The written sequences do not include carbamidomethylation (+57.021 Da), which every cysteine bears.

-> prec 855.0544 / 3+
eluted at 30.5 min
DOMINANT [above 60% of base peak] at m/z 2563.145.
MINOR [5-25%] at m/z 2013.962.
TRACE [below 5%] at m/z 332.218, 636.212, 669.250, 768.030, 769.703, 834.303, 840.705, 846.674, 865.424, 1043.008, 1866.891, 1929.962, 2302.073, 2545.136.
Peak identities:
mz,ion
865.424,y15^2+
1866.891,y16 +H
2013.962,y17 +F
1043.008,y18^2+ +A
2302.073,y20 +GC
834.303,b7
2563.145,prec
Best hit: TCGCAFHPVLACEACGQVVDRR (low)
Precursor neutral mass: 2562.141 Da

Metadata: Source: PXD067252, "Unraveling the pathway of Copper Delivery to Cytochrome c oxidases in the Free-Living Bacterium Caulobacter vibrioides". Sample source (organism): Caulobacter vibrioides NA1000. Digestion of the proteins employed trypsin. Instrument used: timsTOF Pro.